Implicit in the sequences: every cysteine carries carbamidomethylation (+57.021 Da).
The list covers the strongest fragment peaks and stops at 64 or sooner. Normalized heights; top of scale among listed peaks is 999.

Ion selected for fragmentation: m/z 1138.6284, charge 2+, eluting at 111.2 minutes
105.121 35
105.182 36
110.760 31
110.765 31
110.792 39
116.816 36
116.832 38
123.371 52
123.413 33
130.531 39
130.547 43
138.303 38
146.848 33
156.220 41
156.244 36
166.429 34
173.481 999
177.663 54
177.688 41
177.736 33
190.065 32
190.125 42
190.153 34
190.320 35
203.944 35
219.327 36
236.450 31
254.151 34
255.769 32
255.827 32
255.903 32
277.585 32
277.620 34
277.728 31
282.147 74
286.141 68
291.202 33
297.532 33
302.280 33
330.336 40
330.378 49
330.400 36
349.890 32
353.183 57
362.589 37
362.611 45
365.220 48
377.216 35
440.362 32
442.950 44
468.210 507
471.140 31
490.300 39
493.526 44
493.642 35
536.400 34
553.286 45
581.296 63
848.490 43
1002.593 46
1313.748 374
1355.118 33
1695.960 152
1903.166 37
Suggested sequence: [Gln->pyro-Glu]-QAVADIPATLPVDSGVGIVLTTR
Probability: 0.90
PTMs: cyclisation to pyroglutamate on the N-terminus | Mass error: -0.1 ppm | Bonds covered: 8 of 22 | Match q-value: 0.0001 | Protein: Methionine synthase (DVU_1585, Q72BP9) | Residues: 284-306 | Taxon: Nitratidesulfovibrio vulgaris | Observed mass: 2275.242 Da | Residues whose order the peaks leave open: Q1-V3, P7-L10, P11-D13, S14-V19, T21-R23
Labelled peaks: 254.151 is a3; 282.147 is b3; 286.141 is internal-VAD; 353.183 is b4; 377.216 is y3; 468.210 is b5; 490.300 is y4; 581.296 is b6; 848.490 is y17 2+; 1002.593 is y10; 1313.748 is y13; 1695.960 is y17

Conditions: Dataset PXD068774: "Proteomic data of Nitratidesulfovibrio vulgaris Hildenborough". Organism of origin: Nitratidesulfovibrio vulgaris str. Hildenborough. Conditions of this sample: strain: Hildenborough DSM 644; material: whole cell pellet; treatment: no sulfamethoxazole; dose: 0 µM; medium: hydrogen, acetate, sulfate; time: day 31, late stationary phase; extract: tryptic digest of crude extract. The protease used was trypsin. Fragmentation was carried out by HCD, with Orbitrap Fusion as the instrument.